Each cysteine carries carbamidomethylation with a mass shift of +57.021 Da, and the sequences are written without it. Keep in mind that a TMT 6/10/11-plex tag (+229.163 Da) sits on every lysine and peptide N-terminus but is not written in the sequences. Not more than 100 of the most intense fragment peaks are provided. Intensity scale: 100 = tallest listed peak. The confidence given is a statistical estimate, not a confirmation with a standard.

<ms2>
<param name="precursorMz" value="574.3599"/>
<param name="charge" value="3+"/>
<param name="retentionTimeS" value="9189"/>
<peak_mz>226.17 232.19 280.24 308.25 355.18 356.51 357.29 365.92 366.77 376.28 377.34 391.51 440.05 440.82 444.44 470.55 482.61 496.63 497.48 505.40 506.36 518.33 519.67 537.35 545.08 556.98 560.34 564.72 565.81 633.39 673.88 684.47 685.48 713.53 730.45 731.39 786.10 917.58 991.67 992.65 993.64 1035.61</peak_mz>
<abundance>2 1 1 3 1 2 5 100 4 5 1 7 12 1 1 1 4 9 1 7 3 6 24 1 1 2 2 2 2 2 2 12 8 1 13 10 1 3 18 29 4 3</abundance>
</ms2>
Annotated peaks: {"y1 +K": 376.28, "y2 +E": 505.40, "y4 +PQ": 730.45, "y4++": 365.92, "y7++ +PPL": 519.67, "b4": 684.47, "b5++ +P": 391.51, "b6++ +P": 440.05, "b7 +L": 991.67, "b7++": 496.63, "b10++ +PQE": 673.88, "y1 isotope": 377.34, "y2 isotope": 506.36}
ID: LIVEPPLPQEK (almost certain, 99%)
Mods: only the fixed ones; Calculated monoisotopic mass: 1720.0541 Da; Error: +2.2 ppm; Intensity explained: 67%; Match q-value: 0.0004; Protein match: Genetic suppressor element 1 (GSE1, Q14687); Location: 156-166; Organism: Homo sapiens

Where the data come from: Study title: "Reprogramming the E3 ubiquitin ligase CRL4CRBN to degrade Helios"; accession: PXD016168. Sample species: Homo sapiens. The sample: run type: fraction series; strain: Jurkat; material: cells; health: T-cell acute lymphoblastic leukemia cell line; time: 4 hours; tmt channels: vehicle (DMSO) x3, ALV1 1 µM, ALV2 1 µM; fraction: 7. Protease for the digest: trypsin. Fragmentation was carried out by CID, with Orbitrap Fusion Lumos as the instrument. MS2 resolution: low (0.5 m/z tolerance).